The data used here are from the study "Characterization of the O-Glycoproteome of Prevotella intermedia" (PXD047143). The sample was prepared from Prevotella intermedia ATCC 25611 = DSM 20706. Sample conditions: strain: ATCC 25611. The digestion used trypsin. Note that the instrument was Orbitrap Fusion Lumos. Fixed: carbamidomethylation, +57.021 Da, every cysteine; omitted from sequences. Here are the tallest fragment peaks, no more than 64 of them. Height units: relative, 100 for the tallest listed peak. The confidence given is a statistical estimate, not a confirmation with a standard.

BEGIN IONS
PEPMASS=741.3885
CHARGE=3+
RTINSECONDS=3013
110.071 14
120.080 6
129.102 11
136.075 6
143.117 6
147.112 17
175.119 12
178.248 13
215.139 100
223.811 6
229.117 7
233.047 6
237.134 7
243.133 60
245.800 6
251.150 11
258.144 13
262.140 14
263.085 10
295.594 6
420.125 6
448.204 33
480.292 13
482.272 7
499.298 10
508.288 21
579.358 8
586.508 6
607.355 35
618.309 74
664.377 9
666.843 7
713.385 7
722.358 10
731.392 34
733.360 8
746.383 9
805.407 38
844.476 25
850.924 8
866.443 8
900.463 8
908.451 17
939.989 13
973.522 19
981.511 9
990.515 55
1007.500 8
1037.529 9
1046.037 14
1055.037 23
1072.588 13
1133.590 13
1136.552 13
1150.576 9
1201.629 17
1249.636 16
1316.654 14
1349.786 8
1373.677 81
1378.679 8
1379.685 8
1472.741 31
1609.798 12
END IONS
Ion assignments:
imm(H)	110.071
y1-H2O	129.102
y1	147.112
a2	215.139
internal-EV	229.117
internal-HV	237.134
b2	243.133
internal-IH	251.150
internal-TGV	258.144
y2	262.140
y4	448.204
y6	618.309
y7-H2O	713.385
y7	731.392
b14^2	746.383
y15^2	805.407
y8	844.476
y18^2	939.989
y9	973.522
y19-H2O^2	981.511
y19^2	990.515
y20-H2O^2	1046.037
y20^2	1055.037
y10	1072.588
b11	1150.576
y11	1201.629
b12	1249.636
y12	1316.654
y13	1373.677
b13	1378.679
b13 isotope	1379.685
y14	1472.741
y15	1609.798
Putative peptide: IETGVIHVGDEVELLGLGEDK (prob. 99%)
PTMs: none
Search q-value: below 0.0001
Source protein: Elongation factor Tu (tuf, A0A2G9IHV0)
Protein's organism: Prevotella intermedia